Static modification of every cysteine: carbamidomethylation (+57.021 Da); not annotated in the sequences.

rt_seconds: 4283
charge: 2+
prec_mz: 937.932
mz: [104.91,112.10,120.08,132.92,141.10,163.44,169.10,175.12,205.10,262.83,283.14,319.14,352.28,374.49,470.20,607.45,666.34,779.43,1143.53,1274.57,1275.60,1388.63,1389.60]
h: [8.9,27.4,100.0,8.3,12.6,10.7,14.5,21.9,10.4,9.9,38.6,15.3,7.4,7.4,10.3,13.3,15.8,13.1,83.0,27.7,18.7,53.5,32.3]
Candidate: FGNPANMGFCIACFLR (very strong)
Elemental formula: C83H123N23O21S3
Cleavages seen: 8 of 15
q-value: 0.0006
From protein: Uncharacterized protein (TPE_0926, S5ZLG8)
Protein positions: 24-39
Precursor neutral mass: 1873.849 Da
Stretches of unproven order: F1-G2, P4-A5, G8-C10, A12-L15
Peaks accounted for:
imm. F: 120.08
int PA-28: 141.10
int PA: 169.10
y1: 175.12
b2: 205.10
int NPA: 283.14
b3: 319.14
b5-17: 470.20
y5: 666.34
y6: 779.43
y9: 1143.53
y10: 1274.57
y11: 1388.63

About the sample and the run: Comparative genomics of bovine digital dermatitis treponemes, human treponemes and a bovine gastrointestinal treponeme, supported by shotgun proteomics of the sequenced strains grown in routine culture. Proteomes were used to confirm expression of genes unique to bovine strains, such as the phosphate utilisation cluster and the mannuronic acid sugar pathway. Experimental condition: organism: Treponema pedis; material: cell pellet. Enzyme used for proteolysis: trypsin. The instrument used was Q Exactive.